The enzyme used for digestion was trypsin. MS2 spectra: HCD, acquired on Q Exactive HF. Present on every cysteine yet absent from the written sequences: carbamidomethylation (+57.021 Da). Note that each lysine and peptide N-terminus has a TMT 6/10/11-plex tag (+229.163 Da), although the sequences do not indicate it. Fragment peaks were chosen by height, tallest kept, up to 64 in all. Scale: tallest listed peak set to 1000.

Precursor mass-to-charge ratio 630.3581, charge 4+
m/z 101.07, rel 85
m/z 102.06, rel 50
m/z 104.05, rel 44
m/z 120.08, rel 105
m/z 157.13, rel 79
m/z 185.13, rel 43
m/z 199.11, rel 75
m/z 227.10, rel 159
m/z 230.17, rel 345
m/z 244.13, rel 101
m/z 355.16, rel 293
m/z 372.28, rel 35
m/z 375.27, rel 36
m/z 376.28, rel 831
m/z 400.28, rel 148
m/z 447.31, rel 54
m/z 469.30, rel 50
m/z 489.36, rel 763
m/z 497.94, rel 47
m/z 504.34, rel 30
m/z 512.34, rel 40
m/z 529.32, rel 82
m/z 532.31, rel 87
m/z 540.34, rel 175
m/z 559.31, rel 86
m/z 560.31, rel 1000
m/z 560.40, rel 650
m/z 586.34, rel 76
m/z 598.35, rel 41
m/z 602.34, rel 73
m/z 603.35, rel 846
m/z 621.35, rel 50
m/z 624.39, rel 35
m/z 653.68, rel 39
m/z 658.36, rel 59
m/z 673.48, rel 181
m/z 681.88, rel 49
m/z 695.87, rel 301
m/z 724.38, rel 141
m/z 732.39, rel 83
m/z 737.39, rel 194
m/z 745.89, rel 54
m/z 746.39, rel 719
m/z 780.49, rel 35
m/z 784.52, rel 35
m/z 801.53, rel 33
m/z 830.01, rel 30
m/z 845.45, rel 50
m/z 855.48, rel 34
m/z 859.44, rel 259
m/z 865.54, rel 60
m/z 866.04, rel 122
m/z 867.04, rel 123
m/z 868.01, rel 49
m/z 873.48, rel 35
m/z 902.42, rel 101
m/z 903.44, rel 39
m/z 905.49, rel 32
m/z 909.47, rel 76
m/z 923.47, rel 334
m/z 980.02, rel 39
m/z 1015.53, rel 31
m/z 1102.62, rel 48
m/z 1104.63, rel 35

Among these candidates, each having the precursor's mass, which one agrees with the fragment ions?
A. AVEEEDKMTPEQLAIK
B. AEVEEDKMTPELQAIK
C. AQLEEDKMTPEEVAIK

A: AVEEEDKMTPEQLAIK. The b and y ion matches total 15 for A, 12 for B and 5 for C.

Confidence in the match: near certain
Peak annotations: {"y1": 376.28, "y2": 489.36, "y3": 560.40, "y4": 673.48, "y5": 801.53, "b2": 400.28, "b3": 529.32, "b4": 658.36, "b6": 902.42, "b8++": 695.87, "b9++": 746.39, "b11++": 859.44, "b12++": 923.47, "b13++": 980.02, "b14++": 1015.53, "y5-NH3": 784.52, "b7-H2O++": 621.35, "b9-H2O++": 737.39, "a2": 372.28, "internal LA-CO": 157.13, "internal LA": 185.13, "internal TP": 199.11, "internal PE": 227.10, "internal PEQ": 355.16, "immonium Q": 101.07, "immonium E": 102.06, "immonium M": 104.05, "whole tag": 230.17}